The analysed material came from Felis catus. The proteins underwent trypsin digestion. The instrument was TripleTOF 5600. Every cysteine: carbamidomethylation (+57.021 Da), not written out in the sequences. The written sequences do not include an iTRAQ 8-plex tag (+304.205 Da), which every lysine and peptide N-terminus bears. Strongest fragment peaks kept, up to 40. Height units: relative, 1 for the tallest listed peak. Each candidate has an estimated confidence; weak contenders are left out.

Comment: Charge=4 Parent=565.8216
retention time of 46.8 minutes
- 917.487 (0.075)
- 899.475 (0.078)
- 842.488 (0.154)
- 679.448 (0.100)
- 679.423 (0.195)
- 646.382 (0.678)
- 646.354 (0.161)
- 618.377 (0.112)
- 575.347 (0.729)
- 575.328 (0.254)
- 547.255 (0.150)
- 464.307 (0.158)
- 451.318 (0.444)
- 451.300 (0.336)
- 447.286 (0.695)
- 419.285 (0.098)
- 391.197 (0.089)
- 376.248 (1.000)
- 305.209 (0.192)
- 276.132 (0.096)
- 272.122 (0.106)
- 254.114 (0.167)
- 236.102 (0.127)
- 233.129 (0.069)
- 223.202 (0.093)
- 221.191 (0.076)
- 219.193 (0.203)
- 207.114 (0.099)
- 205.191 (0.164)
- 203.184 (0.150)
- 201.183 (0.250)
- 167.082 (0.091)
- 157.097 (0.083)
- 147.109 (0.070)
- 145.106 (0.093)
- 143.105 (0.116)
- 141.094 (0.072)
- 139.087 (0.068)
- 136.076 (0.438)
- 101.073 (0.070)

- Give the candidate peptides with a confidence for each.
  * AAQAPSSFQLLYDLK - 99%

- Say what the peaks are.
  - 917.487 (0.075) b7+
- 899.475 (0.078) b7-H2O+
- 842.488 (0.154) y4+
- 679.448 (0.100) ?
- 679.423 (0.195) y3+
- 646.382 (0.678) b4+
- 646.354 (0.161) ?
- 618.377 (0.112) ?
- 575.347 (0.729) b3+
- 575.328 (0.254) ?
- 547.255 (0.150) ?
- 464.307 (0.158) ?
- 451.318 (0.444) y1+
- 451.300 (0.336) ?
- 447.286 (0.695) b2+
- 419.285 (0.098) a2+
- 391.197 (0.089) ?
- 376.248 (1.000) b1+
- 305.209 (0.192) ?
- 276.132 (0.096) internal FQ
- 272.122 (0.106) internal PSS
- 254.114 (0.167) internal PSS-H2O
- 236.102 (0.127) ?
- 233.129 (0.069) ?
- 223.202 (0.093) ?
- 221.191 (0.076) ?
- 219.193 (0.203) ?
- 207.114 (0.099) ?
- 205.191 (0.164) ?
- 203.184 (0.150) ?
- 201.183 (0.250) ?
- 167.082 (0.091) ?
- 157.097 (0.083) ?
- 147.109 (0.070) ?
- 145.106 (0.093) ?
- 143.105 (0.116) ?
- 141.094 (0.072) ?
- 139.087 (0.068) ?
- 136.076 (0.438) imm Y
- 101.073 (0.070) ?

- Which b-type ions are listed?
  b1, b2, b3, b4 and b7.

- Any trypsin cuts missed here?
  Missed sites: 0.